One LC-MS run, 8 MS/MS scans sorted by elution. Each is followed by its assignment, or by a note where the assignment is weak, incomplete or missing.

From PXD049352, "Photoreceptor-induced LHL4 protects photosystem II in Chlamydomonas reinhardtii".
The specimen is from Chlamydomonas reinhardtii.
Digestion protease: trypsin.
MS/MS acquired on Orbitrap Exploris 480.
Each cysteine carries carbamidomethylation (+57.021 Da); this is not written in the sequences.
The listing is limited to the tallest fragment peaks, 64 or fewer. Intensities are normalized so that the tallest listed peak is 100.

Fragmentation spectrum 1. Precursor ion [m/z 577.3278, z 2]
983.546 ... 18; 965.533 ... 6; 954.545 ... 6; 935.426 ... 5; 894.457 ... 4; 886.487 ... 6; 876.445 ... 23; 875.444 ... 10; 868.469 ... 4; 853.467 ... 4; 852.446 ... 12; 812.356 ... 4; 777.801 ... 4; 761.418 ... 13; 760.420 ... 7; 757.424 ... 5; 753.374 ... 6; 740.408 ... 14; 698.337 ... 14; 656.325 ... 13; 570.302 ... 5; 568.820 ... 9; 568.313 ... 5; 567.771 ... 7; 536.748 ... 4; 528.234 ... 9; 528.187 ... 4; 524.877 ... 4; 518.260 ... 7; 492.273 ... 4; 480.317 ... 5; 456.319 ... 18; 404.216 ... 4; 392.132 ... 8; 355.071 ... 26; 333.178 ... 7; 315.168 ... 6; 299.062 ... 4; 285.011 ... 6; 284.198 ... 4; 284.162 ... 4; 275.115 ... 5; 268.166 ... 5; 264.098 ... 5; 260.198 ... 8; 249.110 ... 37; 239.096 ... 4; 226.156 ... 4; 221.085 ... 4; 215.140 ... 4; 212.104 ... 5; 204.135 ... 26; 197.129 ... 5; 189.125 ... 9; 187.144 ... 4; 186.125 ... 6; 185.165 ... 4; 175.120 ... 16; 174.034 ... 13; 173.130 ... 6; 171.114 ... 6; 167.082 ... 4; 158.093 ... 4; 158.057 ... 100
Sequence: (ac)-KPDLSDPVLK
Confidence in the match: speculative
Annotated peaks: 876.445 -> b8-H2O+, 456.319 -> y4+, 983.546 -> y9+, 698.337 -> b6+, 528.234 -> int(PDLSD), 568.820 -> precursor-NH3++, 260.198 -> y2+, 886.487 -> y8+, 965.533 -> y9-H2O+, 171.114 -> b1+, 268.166 -> b2+, 568.313 -> precursor-H2O++, 492.273 -> y9++, 894.457 -> b8+, 868.469 -> y8-H2O+

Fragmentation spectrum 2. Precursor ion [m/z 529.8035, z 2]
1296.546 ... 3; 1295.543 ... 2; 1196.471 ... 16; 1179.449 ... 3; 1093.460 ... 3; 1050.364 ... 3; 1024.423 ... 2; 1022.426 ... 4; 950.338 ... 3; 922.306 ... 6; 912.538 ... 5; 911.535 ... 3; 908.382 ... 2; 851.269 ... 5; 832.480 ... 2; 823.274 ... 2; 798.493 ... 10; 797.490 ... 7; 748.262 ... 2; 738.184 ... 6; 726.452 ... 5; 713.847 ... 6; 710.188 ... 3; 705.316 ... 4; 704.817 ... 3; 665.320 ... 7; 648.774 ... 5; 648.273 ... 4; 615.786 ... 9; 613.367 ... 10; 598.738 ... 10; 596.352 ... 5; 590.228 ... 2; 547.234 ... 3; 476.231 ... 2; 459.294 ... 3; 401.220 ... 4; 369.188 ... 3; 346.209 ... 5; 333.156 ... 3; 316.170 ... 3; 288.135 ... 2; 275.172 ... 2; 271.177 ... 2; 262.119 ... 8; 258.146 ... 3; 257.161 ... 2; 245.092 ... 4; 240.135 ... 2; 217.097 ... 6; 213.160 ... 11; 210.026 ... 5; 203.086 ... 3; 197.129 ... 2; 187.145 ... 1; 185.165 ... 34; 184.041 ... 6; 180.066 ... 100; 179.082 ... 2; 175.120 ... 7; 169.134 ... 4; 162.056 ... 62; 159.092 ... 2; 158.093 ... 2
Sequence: FNALE(-h2o)QVKK
Confidence in the match: speculative
Annotated peaks: 613.367 -> y5+, 262.119 -> b2+, 797.490 -> y7+, 726.452 -> y6+, 245.092 -> b2-NH3+, 911.535 -> y8+, 333.156 -> b3+

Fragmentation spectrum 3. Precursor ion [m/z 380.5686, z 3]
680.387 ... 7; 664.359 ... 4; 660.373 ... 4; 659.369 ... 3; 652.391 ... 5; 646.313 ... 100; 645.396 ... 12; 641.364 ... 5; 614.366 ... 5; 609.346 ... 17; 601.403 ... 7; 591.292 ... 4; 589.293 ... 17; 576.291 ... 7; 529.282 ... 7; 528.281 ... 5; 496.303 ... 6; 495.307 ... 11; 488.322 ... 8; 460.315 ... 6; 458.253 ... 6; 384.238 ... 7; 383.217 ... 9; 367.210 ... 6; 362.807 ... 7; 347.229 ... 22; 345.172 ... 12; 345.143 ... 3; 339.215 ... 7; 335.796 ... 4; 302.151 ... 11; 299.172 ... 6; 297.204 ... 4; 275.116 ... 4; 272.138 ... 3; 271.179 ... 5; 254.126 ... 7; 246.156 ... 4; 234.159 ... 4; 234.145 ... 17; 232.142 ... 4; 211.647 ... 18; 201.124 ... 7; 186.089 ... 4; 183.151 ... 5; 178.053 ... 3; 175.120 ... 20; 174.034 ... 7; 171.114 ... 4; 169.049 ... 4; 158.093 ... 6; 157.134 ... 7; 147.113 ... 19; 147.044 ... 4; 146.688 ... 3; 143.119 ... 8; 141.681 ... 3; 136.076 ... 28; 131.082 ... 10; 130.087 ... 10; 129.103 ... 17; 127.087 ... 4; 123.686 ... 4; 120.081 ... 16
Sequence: D(-h2o)RIKNALLSK
Confidence in the match: good
Calculated mass: 1138.6822 Da
Precursor mass error: +1.5 ppm
Explained intensity: 28%
Species: Chlamydomonas reinhardtii
Annotated peaks: 347.229 -> y3+, 147.113 -> y1+, 234.145 -> y2+, 129.103 -> y1-H2O+, 609.346 -> b5+, 645.396 -> y6+, 495.307 -> b4+, 130.087 -> y1-NH3+, 254.126 -> b2+, 680.387 -> b6+, 339.215 -> a3+, 460.315 -> y4+, 367.210 -> b3+, 299.172 -> int(NAL), 652.391 -> a6+

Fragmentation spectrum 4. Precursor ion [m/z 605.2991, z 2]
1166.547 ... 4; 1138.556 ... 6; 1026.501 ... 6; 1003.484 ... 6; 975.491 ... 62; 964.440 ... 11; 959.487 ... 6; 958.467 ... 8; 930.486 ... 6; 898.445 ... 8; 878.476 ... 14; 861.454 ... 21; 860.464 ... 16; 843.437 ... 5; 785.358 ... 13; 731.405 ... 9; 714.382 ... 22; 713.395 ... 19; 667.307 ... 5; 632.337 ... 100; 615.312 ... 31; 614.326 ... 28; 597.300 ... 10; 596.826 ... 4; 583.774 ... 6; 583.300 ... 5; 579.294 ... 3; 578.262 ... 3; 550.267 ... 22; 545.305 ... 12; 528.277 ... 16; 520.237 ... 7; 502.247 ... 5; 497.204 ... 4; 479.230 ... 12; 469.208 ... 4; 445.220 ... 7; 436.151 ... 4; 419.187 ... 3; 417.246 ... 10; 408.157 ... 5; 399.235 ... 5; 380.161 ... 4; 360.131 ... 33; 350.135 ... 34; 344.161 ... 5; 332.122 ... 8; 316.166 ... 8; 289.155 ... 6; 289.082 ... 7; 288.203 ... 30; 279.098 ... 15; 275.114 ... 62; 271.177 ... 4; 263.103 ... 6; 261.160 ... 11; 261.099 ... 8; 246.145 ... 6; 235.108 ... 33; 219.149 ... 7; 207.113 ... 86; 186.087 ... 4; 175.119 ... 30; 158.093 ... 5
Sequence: AYDFVS(-h2o)QEIR
Confidence in the match: fair
Annotated peaks: 207.113 -> a2+, 975.491 -> y8+, 350.135 -> b3+, 235.108 -> b2+, 288.203 -> y2+, 175.119 -> y1+, 614.326 -> y5+, 713.395 -> y6+, 860.464 -> y7+, 528.277 -> y4-NH3+, 279.098 -> int(YD), 545.305 -> y4+, 597.300 -> y5-NH3+, 417.246 -> y3+, 958.467 -> y8-NH3+, 332.122 -> b3-H2O+, 316.166 -> int(FVS(-h2o)), 263.103 -> int(DF), 1138.556 -> y9+, 399.235 -> y3-H2O+, 843.437 -> y7-NH3+, 158.093 -> y1-NH3+, 469.208 -> a4+, 271.177 -> y2-NH3+, 497.204 -> b4+, 578.262 -> b5-H2O+

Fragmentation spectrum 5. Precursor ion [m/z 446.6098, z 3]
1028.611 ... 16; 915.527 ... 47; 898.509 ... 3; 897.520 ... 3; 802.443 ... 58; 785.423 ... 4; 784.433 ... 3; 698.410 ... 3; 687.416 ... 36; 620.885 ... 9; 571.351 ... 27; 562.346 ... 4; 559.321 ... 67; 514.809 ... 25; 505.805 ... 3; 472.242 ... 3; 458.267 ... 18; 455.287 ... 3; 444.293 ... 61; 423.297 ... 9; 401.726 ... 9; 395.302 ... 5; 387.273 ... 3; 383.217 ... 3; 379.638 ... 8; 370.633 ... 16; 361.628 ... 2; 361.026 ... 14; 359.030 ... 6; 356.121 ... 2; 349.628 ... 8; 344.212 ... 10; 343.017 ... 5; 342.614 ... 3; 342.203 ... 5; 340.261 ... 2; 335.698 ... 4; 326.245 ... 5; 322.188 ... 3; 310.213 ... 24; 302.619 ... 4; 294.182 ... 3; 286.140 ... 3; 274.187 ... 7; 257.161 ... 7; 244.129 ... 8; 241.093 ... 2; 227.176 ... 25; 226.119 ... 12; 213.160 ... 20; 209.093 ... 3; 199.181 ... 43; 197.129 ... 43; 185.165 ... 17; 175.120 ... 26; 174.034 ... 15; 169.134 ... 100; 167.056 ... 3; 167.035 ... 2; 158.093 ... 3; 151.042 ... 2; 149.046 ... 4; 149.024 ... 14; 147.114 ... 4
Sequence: PVLLLDKDGIVR
Confidence in the match: firm
Calculated mass: 1336.8078 Da
Precursor mass error: -0.2 ppm
Explained intensity: 85%
Species: Chlamydomonas reinhardtii
Annotated peaks: 169.134 -> a2+, 559.321 -> y5+, 444.293 -> y4+, 802.443 -> y7+, 915.527 -> y8+, 197.129 -> b2+, 199.181 -> int(LL-CO), 687.416 -> y6+, 571.351 -> y10++, 175.120 -> y1+, 514.809 -> y9++, 227.176 -> int(LL), 310.213 -> b3+, 213.160 -> int(VL), 458.267 -> y8++, 185.165 -> int(VL-CO), 1028.611 -> y9+, 344.212 -> y6++, 620.885 -> y11++, 423.297 -> b4+, 401.726 -> y7++, 244.129 -> int(DK), 274.187 -> y2+, 257.161 -> y2-NH3+, 326.245 -> int(VLL), 342.203 -> int(LLD), 395.302 -> a4+, 562.346 -> y10-H2O++, 335.698 -> y6-NH3++, 785.423 -> y7-NH3+, 158.093 -> y1-NH3+, 897.520 -> y8-H2O+, 472.242 -> int(LDKD), 286.140 -> int(DGI), 898.509 -> y8-NH3+, 387.273 -> y3+, 784.433 -> y7-H2O+, 455.287 -> int(LLLD), 505.805 -> y9-H2O++, 340.261 -> int(LLL)

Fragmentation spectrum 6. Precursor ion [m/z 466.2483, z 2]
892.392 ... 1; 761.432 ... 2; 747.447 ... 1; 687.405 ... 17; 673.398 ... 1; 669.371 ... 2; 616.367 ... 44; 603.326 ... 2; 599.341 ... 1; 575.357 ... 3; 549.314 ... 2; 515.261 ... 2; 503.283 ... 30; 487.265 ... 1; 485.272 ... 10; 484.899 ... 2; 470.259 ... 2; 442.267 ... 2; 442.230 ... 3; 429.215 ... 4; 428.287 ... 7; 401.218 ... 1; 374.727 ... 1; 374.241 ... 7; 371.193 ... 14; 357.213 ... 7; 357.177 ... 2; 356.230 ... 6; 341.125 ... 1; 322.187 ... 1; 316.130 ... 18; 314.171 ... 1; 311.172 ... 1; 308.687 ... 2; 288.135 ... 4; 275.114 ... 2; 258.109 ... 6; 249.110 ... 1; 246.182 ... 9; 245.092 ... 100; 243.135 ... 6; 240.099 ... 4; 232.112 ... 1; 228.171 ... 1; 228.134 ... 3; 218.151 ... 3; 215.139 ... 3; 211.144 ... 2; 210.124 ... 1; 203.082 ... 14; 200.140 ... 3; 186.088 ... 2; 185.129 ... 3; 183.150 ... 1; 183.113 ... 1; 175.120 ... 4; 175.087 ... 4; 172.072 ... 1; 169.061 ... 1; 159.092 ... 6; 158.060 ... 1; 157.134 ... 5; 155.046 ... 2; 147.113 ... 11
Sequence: FN(-nh3)ALEQVK
Confidence in the match: fair
Annotated peaks: 245.092 -> b2+, 616.367 -> y5+, 503.283 -> y4+, 316.130 -> b3+, 687.405 -> y6+, 371.193 -> int(LEQ), 147.113 -> y1+, 485.272 -> y4-H2O+, 246.182 -> y2+, 357.213 -> y3-NH3+, 374.241 -> y3+, 258.109 -> int(EQ), 243.135 -> int(LE), 356.230 -> y3-H2O+, 157.134 -> int(AL-CO), 288.135 -> a3+, 429.215 -> b4+, 240.099 -> int(EQ-H2O), 228.134 -> int(QV), 215.139 -> int(LE-CO), 185.129 -> int(AL), 442.230 -> int(ALEQ), 200.140 -> int(QV-CO), 470.259 -> int(LEQV), 308.687 -> y5++, 357.177 -> int(EQV), 599.341 -> y5-NH3+, 314.171 -> int(ALE), 401.218 -> a4+, 228.171 -> y2-H2O+, 169.061 -> int(N(-nh3)A)

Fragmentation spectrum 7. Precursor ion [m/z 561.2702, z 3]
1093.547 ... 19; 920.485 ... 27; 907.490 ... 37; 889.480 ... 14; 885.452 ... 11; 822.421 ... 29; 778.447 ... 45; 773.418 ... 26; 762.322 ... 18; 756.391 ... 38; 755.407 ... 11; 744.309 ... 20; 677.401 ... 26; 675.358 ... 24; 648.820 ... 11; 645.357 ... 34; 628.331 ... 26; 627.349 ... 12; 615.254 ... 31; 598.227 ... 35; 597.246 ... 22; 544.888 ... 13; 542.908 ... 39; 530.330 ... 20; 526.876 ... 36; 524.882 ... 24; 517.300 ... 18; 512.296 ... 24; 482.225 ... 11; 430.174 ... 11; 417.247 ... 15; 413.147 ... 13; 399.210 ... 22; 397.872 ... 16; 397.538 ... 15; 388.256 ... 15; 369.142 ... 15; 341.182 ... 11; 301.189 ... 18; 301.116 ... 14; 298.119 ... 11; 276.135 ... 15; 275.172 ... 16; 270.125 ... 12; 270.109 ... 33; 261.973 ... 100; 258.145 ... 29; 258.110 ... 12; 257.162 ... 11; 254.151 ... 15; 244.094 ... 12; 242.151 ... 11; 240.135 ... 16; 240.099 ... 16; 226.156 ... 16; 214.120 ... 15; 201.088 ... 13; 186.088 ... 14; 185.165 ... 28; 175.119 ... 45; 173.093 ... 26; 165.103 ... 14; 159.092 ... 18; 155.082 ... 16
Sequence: QWDQGFFQQEIQK
Confidence in the match: firm
Calculated mass: 1680.7896 Da
Precursor mass error: -0.5 ppm
Explained intensity: 33%
Species: Chlamydomonas reinhardtii
Annotated peaks: 756.391 -> y6-NH3+, 598.227 -> b5-NH3+, 645.357 -> y5+, 615.254 -> b5+, 258.145 -> y2-NH3+, 920.485 -> y7+, 773.418 -> y6+, 628.331 -> y5-NH3+, 597.246 -> b5-H2O+, 744.309 -> b6-H2O+, 517.300 -> y4+, 762.322 -> b6+, 159.092 -> imm(W), 275.172 -> y2+, 388.256 -> y3+, 301.116 -> int(DQG), 413.147 -> b3-NH3+, 627.349 -> y5-H2O+, 298.119 -> b2-NH3+, 257.162 -> y2-H2O+, 755.407 -> y6-H2O+, 430.174 -> b3+

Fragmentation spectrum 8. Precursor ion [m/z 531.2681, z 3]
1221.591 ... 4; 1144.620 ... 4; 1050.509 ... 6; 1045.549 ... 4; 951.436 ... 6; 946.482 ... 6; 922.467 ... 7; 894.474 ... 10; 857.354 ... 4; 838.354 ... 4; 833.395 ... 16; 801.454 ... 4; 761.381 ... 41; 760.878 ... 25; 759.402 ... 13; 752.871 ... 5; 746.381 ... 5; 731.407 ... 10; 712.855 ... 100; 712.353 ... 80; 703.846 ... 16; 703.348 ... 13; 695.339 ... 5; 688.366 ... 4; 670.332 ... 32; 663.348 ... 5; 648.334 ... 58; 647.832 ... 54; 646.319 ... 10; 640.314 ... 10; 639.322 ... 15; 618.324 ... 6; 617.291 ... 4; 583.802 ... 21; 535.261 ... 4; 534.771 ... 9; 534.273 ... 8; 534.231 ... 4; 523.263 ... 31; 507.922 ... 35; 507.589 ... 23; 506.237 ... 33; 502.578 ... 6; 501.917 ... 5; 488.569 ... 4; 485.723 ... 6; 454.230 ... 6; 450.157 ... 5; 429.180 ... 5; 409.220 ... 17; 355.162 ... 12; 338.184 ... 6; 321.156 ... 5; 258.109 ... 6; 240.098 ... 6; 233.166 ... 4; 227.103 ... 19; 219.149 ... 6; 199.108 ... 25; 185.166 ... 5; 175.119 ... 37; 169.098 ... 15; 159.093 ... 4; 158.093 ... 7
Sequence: APEQVVLYFNAYR with a sodium ion in place of a proton (+21.982 Da) (unlocalised)
Confidence in the match: good
Species: Chlamydomonas reinhardtii
Annotated peaks: 712.855 -> y11++ 13C, 712.353 -> y11++, 761.381 -> y12++ 13C, 175.119 -> y1+, 507.922 -> y12+++ 13C, 506.237 -> y4-NH3+, 670.332 -> y5+, 523.263 -> y4+, 760.878 -> y12++, 507.589 -> y12+++, 409.220 -> y3+, 703.846 -> y11-NH3++, 833.395 -> y6+, 169.098 -> b2+, 703.348 -> y11-H2O++, 759.402 -> b7+, 731.407 -> a7+, 646.319 -> b6+, 894.474 -> a8+, 922.467 -> b8+, 158.093 -> y1-NH3+, 618.324 -> a6+, 946.482 -> y7+, 338.184 -> y2+, 321.156 -> y2-NH3+, 1045.549 -> y8+, 688.366 -> int(PE(na)QVVL), 1144.620 -> y9+